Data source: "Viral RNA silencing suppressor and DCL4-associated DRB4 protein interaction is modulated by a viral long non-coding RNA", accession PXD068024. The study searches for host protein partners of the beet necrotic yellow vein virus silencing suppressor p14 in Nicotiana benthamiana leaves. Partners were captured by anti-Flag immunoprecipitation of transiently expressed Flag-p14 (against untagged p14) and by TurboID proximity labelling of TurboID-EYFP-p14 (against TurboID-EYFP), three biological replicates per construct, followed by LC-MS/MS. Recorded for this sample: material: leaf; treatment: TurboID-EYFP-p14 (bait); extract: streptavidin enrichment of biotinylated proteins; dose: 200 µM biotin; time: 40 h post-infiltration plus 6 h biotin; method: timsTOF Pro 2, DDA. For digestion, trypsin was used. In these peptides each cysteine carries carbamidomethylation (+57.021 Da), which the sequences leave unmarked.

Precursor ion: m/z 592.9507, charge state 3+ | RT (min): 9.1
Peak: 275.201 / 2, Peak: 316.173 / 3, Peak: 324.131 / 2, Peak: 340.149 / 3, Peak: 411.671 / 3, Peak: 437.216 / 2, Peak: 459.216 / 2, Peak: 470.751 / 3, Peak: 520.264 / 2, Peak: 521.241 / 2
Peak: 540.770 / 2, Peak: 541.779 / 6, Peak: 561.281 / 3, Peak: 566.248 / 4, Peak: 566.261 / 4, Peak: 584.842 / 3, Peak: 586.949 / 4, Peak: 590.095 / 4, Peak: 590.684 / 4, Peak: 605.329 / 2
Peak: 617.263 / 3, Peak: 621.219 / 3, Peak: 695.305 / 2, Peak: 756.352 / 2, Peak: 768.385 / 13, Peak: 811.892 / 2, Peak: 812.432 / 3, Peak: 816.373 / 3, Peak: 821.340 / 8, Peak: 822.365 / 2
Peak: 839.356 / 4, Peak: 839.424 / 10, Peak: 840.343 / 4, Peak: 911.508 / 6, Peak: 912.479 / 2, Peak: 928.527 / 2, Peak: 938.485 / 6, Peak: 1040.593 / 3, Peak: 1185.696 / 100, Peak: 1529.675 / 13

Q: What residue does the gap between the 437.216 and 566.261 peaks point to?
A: Subtraction gives 129.045, which matches the residue mass of glutamate (E) (129.043).

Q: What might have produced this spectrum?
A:
1. HGEIEEGSVAYNKDTK: 99%

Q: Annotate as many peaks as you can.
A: {"324.13": "b(3)", "437.22": "b(4)", "521.24": "internal YNKD", "541.78": "y(10)^2+", "566.26": "b(5)", "586.95": "p-18^3+", "605.33": "y(5)", "695.31": "b(6)", "756.35": "b(14)-18^2+", "768.39": "y(6)", "811.89": "y(15)-17^2+", "821.34": "b(8)-18", "839.36": "b(8)", "839.42": "y(7)", "938.49": "y(8)", "1529.68": "b(14)"}